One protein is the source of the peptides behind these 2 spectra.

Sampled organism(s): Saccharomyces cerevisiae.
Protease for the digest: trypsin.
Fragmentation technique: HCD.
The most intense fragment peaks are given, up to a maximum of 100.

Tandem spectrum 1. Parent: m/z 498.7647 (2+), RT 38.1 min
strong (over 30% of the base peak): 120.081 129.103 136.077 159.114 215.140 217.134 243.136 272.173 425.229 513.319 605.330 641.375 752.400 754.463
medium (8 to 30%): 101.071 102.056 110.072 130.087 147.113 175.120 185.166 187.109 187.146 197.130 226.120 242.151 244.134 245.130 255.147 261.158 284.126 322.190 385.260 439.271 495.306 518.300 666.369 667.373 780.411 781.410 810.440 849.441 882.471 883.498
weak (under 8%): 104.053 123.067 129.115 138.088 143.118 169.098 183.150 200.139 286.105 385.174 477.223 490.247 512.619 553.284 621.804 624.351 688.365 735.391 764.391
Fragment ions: 120.08 (immonium F) | 129.10 (y1-H2O) | 130.09 (y1-NH3) | 147.11 (y1) | 217.13 (a2) | 244.13 (y2-NH3) | 245.13 (b2) | 261.16 (y2) | 425.23 (y8++) | 490.25 (prec-NH3++) | 518.30 (y5) | 605.33 (y6) | 752.40 (y7)
Best hit: FPFSTGVNK [very high, 99%]

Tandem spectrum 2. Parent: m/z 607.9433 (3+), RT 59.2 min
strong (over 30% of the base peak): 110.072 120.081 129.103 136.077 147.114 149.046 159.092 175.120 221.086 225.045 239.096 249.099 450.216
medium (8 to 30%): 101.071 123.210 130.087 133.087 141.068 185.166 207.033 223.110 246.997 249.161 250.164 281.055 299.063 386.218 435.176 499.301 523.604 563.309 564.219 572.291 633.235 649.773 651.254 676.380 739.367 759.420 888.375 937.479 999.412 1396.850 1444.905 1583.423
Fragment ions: 101.07 (immonium Q) | 110.07 (immonium H) | 136.08 (immonium Y) | 159.09 (immonium W) | 175.12 (y1) | 249.10 (b2) | 386.22 (y3-CH4SO) | 435.18 (b3) | 450.22 (y3) | 499.30 (y4-CH4SO) | 564.22 (b4) | 633.24 (b5-H2O) | 651.25 (b5) | 676.38 (y5) | 759.42 (y6-CH4SO) | 999.41 (b8)
Best hit: (pyro)-QHWESYGQM(ox)LLM(ox)QR [very high, 99%]

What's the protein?
Large ribosomal subunit protein mL38 (MRPL35, Q06678).

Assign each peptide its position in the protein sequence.
QHWESYGQMLLMQR (145-158), FPFSTGVNK (182-190).

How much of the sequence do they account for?
The peptides cover 23 of the 367 residues, i.e. 6%.